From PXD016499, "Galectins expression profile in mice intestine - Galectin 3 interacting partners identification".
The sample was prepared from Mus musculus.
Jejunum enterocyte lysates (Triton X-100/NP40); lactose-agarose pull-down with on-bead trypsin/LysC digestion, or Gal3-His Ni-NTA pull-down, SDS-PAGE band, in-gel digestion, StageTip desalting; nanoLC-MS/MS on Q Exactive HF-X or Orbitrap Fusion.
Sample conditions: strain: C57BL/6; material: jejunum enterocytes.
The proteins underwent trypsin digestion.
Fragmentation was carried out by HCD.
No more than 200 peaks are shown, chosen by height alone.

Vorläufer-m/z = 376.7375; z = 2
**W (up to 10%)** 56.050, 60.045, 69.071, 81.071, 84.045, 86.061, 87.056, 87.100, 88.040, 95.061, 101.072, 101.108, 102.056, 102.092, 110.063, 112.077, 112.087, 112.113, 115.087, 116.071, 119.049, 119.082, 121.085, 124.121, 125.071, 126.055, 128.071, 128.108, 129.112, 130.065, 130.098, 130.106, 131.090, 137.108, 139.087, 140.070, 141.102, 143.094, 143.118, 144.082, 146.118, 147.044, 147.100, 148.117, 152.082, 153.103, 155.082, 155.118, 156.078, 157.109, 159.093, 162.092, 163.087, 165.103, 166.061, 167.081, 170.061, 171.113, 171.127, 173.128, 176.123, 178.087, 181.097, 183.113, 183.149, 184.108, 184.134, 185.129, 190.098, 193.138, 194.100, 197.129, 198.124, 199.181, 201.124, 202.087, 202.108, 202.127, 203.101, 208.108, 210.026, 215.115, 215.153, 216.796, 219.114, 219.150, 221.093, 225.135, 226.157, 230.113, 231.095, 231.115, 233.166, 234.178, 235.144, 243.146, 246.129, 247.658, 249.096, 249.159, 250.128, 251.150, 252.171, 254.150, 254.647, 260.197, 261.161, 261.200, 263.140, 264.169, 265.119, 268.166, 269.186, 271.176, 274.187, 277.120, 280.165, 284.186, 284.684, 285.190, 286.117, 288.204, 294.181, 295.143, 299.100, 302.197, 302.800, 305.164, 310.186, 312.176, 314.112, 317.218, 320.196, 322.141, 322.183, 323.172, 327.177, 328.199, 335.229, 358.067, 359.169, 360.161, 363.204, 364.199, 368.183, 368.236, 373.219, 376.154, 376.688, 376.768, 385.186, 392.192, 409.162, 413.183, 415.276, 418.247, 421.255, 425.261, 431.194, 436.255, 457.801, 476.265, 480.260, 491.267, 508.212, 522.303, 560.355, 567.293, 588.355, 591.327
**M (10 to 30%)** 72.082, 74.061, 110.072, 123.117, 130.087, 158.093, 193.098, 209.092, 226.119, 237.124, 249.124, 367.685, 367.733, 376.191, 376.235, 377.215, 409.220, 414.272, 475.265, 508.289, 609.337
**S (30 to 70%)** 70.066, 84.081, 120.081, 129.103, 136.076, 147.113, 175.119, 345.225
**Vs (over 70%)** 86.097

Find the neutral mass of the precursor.
In daltons, 751.460, from (m/z − 1.00728) × 2.

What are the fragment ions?
147.11,y1 +K
260.20,y2 +L
317.22,y3 +G
414.27,y4 +P
226.12,b2 +QP
436.26,b4 +LP
129.10,y1-H2O
130.09,y1-NH3
208.11,b2-H2O
209.09,b2-NH3
418.25,b4-H2O
475.27,b5-H2O
588.36,b6-H2O
101.07,a1
198.12,a2
367.73,precursor-H2O^2
268.17,internal-LPG
70.07,imm(P)
84.05,imm(Q-NH3)
84.08,imm(K-NH3)
86.10,imm(L/I)
101.11,imm(K)
87.10,imm(L/I)+i
131.09,y1-NH3+i
148.12,y1+i
261.20,y2+i
368.24,precursor-H2O^2+i
415.28,y4+i
476.27,b5-H2O+i

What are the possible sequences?
QPLPGLK - probable, 95%

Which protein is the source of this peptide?
Utrophin (Utrn, E9Q6R7), residues 832 to 838.

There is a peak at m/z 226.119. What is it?
At m/z 226.119 the ion is b2, which denotes the first 2 residues (QP), charge 1+.